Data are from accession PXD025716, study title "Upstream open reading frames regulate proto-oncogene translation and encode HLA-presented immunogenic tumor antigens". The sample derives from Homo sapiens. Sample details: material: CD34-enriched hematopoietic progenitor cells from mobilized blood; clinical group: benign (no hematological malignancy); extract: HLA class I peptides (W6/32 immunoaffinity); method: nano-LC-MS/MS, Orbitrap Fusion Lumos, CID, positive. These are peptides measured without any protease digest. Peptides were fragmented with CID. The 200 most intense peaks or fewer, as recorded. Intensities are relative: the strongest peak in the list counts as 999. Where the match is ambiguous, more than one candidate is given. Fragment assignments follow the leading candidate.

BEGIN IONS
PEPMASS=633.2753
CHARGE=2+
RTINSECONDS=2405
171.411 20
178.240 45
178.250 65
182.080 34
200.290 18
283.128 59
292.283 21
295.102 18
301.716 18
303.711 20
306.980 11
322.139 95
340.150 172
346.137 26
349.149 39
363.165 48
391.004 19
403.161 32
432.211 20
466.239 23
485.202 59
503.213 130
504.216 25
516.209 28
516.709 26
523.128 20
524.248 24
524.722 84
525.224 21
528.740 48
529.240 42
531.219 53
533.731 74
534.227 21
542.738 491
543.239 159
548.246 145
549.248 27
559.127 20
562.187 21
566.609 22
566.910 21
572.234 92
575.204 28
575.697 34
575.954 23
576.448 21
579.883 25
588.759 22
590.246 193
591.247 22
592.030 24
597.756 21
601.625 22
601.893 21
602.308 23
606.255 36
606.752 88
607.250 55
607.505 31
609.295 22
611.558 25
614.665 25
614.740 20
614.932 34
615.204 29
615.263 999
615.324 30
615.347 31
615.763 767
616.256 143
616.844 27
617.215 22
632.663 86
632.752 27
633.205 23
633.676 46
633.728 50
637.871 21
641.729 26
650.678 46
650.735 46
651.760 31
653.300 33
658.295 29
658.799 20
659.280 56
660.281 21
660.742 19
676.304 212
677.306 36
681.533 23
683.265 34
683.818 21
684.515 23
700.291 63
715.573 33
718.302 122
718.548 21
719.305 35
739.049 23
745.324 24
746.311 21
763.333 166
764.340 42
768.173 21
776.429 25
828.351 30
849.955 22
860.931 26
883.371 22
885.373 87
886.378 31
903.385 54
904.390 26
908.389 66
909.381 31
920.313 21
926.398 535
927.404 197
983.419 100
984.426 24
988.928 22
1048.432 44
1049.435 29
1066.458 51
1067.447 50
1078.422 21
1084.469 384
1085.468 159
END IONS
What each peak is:
b8 926.40
b10 1084.47
b6 676.30
b8 isotope 927.40
y5 590.25
y3 340.15
b7 763.33
b10 isotope 1085.47
b5 548.25
y4 503.21
y6 718.30
b9 983.42
y3-H2O 322.14
y5-H2O 572.23
y8-H2O 885.37
b8-H2O 908.39
y6-H2O 700.29
y2 283.13
y4-H2O 485.20
b6-NH3 659.28
y8 903.39
b5-NH3 531.22
b10-NH3 1067.45
b3 363.17
y9-H2O 1048.43
b7 isotope 764.34
internal YGQ 349.15
b6 isotope 677.31
y6 isotope 719.31
y1 182.08
b4-NH3 403.16
y8-H2O isotope 886.38
b8-NH3 909.38
y7-H2O 828.35
b6-H2O 658.30
y9-H2O isotope 1049.44
b5 isotope 549.25
y8 isotope 904.39
b3-NH3 346.14
y4 isotope 504.22
b9 isotope 984.43
b7-H2O 745.32
y5 isotope 591.25
b6-NH3 isotope 660.28
b7-NH3 746.31
Peptide candidates:
  QAYGQQSYGTY [firm, 99%]
Calculated monoisotopic mass: 1264.5360 Da
Matched intensity: 44%
Cleavages seen: 7 of 10
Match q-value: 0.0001
Taxon: Homo sapiens
Observed mass: 1264.536 Da